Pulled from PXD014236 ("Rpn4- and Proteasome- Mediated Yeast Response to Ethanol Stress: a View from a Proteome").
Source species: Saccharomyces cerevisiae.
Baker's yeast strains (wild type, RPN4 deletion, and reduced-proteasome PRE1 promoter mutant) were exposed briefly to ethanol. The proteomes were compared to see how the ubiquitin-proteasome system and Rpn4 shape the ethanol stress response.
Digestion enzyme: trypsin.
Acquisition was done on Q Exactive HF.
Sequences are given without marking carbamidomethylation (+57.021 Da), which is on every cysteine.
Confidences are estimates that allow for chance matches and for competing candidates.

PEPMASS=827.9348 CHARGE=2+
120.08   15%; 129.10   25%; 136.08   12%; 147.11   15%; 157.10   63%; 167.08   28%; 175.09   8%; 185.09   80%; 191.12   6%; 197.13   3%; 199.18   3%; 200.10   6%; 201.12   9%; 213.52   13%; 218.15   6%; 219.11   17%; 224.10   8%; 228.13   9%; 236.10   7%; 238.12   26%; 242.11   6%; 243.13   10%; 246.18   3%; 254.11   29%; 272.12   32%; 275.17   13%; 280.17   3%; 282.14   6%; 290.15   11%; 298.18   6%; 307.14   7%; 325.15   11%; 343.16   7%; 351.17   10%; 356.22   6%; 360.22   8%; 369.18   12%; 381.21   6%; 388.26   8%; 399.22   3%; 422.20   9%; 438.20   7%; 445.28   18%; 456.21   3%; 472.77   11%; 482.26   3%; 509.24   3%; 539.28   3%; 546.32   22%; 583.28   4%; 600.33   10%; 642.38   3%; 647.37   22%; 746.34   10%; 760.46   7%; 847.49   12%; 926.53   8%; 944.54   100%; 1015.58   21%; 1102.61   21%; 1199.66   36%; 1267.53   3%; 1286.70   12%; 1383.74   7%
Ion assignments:
147.11  y1
218.15  y2
275.17  y3
388.26  y4
445.28  y5
546.32  y6
647.37  y7
760.46  y8
847.49  y9
944.54  y10
472.77  y10²⁺
1015.58  y11
1102.61  y12
1199.66  y13
600.33  y13²⁺
1286.70  y14
1383.74  y15
185.09  b2
272.12  b3
369.18  b4
456.21  b5
129.10  y1-H2O
201.12  y2-NH3
926.53  y10-H2O
167.08  b2-H2O
254.11  b3-H2O
351.17  b4-H2O
438.20  b5-H2O
157.10  a2
228.13  internal GLG
280.17  internal PSL-H2O
282.14  internal PSP
298.18  internal PSL
343.16  internal SPSA
399.22  internal PSLT
Proposed peptides:
1) SPSPSPSAPSLTTGLGAK	secure, 99%
Chemical formula: C71H119N19O26
Monoisotopic mass: 1653.8574 Da
Precursor error: -1.4 ppm
Share of listed intensity explained: 75%
Bonds covered: 16 of 17
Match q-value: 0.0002
From protein: Protein SCP160 (SCP160, P06105)
Cleavage: one end was not made by the enzyme
Residues whose order the peaks leave open: S1-P2